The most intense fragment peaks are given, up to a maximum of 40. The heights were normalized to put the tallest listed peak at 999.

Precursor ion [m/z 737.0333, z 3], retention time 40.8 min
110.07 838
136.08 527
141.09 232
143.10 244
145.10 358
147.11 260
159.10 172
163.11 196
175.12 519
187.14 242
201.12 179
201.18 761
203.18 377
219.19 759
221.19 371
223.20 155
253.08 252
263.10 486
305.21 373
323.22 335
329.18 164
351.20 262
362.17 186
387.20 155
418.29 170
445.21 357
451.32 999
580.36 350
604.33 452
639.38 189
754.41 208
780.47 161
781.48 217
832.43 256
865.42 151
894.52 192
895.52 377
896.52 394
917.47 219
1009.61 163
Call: [+304.2054]-GQNPMMN[+0.9840]TIYN[+0.9840]GMK[+304.2054] (confidence 75%)
Neutral mass: 2208.078 Da
Matched peaks:
  451.32 y1
  639.38 y3
  754.41 y4
  917.47 y5
  604.33 b3
  832.43 b5
  136.08 imm. Y

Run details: Origin (species): Penaeus vannamei. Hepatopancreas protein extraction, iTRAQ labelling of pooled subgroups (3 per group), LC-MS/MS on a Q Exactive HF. The sample: material: hepatopancreas; treatment: white spot syndrome virus infection; time: 12 h post infection. Protein cleavage by trypsin. Instrument of acquisition: Q Exactive HF.